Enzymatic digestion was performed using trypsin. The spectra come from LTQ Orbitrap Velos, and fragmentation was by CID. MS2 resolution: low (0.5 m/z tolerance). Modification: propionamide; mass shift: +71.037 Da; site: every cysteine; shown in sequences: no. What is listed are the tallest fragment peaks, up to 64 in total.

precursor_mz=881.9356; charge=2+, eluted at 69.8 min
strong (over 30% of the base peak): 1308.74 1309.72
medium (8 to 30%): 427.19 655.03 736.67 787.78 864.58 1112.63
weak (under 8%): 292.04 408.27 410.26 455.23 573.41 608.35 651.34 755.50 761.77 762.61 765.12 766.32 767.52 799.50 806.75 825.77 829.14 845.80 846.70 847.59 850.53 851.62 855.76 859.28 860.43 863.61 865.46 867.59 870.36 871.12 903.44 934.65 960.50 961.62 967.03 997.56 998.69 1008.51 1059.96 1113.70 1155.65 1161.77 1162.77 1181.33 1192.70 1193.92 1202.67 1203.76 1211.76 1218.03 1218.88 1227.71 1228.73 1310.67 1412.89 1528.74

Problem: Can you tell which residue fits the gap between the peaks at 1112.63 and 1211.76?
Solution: Difference 99.13, in line with valine (V) (residue mass 99.07).

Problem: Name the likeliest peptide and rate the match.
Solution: AYGYPVDIEFTVNFK (0.99)

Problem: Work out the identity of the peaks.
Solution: b(3) = 292.04 | y(3) = 408.27 | a(4) = 427.19 | b(4) = 455.23 | y(5) = 608.35 | b(6) = 651.34 | y(11)++ = 655.03 | y(12)++ = 736.67 | y(6) = 755.50 | y(13)++ = 765.12 | y(8) = 997.56 | y(8) 13C = 998.69 | b(9) = 1008.51 | y(9) = 1112.63 | y(9) 13C = 1113.70 | b(10) = 1155.65 | y(10) = 1211.76 | y(11) = 1308.74 | y(11) 13C = 1309.72 | y(13) = 1528.74

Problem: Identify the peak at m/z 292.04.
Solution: m/z 292.04 is labelled b(3), which refers to the first 3 residues (AYG), charge 1+.